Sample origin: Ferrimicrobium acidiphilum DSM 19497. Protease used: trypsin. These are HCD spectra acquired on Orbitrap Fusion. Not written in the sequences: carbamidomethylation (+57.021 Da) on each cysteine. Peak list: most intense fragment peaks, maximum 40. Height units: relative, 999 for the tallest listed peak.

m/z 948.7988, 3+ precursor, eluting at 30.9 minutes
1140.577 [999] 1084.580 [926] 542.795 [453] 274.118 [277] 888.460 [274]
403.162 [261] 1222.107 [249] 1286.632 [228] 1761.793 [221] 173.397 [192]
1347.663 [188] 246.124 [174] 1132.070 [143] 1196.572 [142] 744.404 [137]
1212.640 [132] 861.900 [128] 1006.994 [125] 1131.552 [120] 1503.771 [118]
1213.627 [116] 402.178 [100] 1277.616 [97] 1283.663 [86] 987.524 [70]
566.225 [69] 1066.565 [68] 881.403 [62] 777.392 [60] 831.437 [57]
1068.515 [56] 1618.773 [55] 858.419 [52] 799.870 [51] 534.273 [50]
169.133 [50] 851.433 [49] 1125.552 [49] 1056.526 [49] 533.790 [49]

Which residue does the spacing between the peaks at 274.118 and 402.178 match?
Gap: 128.060 | Match: glutamine (Q) | Residue mass: 128.059

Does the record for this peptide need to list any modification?
Yes: deamidation on N12.

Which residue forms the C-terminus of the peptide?
Lysine, written K.

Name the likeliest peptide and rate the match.
SWQYPAVGHTVN[Deamidated]GYAGAPVGSPIYHSK
Confidence: very likely, 95%

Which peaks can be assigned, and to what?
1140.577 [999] [y23++] 1084.580 [926] [y10] 542.795 [453] [y10++] 274.118 [277] [b2] 888.460 [274] [y8]
403.162 [261] [none] 1222.107 [249] [y24++] 1286.632 [228] [none] 1761.793 [221] [none] 173.397 [192] [none]
1347.663 [188] [none] 246.124 [174] [a2] 1132.070 [143] [y23-NH3++] 1196.572 [142] [none] 744.404 [137] [y6]
1212.640 [132] [y12] 861.900 [128] [none] 1006.994 [125] [y20++] 1131.552 [120] [none] 1503.771 [118] [y15]
1213.627 [116] [none] 402.178 [100] [b3] 1277.616 [97] [y25-NH3++] 1283.663 [86] [y13] 987.524 [70] [y9]
566.225 [69] [none] 1066.565 [68] [y10-H2O] 881.403 [62] [none] 777.392 [60] [none] 831.437 [57] [y7]
1068.515 [56] [none] 1618.773 [55] [y16] 858.419 [52] [none] 799.870 [51] [none] 534.273 [50] [y4]
169.133 [50] [none] 851.433 [49] [none] 1125.552 [49] [none] 1056.526 [49] [y21++] 533.790 [49] [y10-H2O++]

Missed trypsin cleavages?
Missed cleavages: none.

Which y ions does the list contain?
y4, y6, y7, y8, y9, y10, y12, y13, y15, y16, y20, y21, y23 and y24.

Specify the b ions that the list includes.
b2 and b3.